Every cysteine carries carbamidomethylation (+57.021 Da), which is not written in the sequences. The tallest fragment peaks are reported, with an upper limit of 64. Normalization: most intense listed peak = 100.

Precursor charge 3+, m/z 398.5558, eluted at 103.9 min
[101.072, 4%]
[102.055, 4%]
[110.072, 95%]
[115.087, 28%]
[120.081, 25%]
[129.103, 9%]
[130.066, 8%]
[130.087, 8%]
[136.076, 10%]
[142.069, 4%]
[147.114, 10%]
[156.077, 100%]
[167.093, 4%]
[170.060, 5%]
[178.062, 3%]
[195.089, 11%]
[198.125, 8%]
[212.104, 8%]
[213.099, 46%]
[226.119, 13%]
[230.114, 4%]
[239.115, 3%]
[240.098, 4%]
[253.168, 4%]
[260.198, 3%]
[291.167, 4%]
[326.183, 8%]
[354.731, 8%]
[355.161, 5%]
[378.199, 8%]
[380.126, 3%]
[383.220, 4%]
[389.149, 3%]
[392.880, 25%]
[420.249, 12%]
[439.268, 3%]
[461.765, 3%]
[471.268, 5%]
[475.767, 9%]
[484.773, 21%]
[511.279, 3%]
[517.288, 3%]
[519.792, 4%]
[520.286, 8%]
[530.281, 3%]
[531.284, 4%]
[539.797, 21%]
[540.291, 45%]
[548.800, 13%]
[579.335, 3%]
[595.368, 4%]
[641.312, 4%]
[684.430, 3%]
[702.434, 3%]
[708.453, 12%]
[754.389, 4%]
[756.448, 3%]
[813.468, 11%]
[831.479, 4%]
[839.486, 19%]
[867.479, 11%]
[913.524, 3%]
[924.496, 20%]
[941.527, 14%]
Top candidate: PQEMLRLLGH
P(correct): 99%
PTMs: none
Measured neutral mass: 1192.646 Da
Order not fixed by the main ion series: none
Labelled peaks:
101.072 → immonium Q
102.055 → immonium E
110.072 → immonium H
156.077 → y1
195.089 → y2-H2O
198.125 → a2
213.099 → y2
226.119 → b2
326.183 → y3
354.731 → y6^2
355.161 → b3
378.199 → b6^2
389.149 → int(QEM)
392.880 → precursor-NH3^3
420.249 → y7^2
439.268 → y4
475.767 → y8-H2O^2
484.773 → y8^2
511.279 → b9-NH3^2
519.792 → b9^2
530.281 → int(EMLR)
539.797 → y9-H2O^2
540.291 → y9-NH3^2
548.800 → y9^2
595.368 → y5
708.453 → y6
839.486 → y7

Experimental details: Derived from Homo sapiens. Sample conditions: method: Q Exactive, LC-MS/MS. Fragmentation was carried out by HCD.